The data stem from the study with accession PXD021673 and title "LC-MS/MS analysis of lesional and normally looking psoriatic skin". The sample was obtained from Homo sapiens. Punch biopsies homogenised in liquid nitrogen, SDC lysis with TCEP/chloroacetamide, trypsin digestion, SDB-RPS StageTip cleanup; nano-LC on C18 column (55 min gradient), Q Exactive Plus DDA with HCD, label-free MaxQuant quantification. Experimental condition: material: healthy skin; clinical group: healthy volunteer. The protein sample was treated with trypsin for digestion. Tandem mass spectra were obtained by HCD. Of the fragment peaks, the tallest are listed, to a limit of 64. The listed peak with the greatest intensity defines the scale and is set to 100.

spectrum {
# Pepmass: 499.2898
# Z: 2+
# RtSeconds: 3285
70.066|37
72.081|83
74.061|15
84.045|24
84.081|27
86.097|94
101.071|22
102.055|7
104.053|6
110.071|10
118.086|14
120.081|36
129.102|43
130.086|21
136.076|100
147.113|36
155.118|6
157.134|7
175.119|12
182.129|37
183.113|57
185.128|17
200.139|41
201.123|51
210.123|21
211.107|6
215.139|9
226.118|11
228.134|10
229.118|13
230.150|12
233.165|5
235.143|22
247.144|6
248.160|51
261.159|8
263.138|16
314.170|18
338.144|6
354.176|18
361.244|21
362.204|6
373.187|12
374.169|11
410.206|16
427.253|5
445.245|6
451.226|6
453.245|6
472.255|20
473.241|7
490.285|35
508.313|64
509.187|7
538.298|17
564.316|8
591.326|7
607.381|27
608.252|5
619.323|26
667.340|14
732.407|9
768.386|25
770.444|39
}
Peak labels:
* 147.113 = y1
* 248.160 = y2
* 361.244 = y3
* 508.313 = y4
* 607.381 = y5
* 770.444 = y6
* 228.134 = b2
* 129.102 = y1-H2O
* 130.086 = y1-NH3
* 230.150 = y2-H2O
* 210.123 = b2-H2O
* 211.107 = b2-NH3
* 373.187 = b3-H2O
* 374.169 = b3-NH3
* 472.255 = b4-H2O
* 473.241 = b4-NH3
* 619.323 = b5-H2O
* 732.407 = b6-H2O
* 101.071 = a1
* 200.139 = a2
* 490.285 = p-H2O^2
* 215.139 = internal-LT
* 233.165 = internal-FL-CO
* 235.143 = internal-VY-CO
* 247.144 = internal-VF
* 261.159 = internal-FL
* 263.138 = internal-VY
* 362.204 = internal-VYV
* 410.206 = internal-YVF
* 72.081 = imm. V
* 74.061 = imm. T
* 84.045 = imm. Q-NH3
* 84.081 = imm. K-NH3
* 86.097 = imm. L/I
* 120.081 = imm. F
* 136.076 = imm. Y
Suggested sequence: QVYVFLTK - almost certain, 99%
Molecular formula: C49H76N10O12 | Theoretical neutral mass: 996.5644 Da | Error: +0.6 ppm | Share of listed intensity explained: 70% | From protein: Hemopexin (HPX, P02790) | Location: 325-332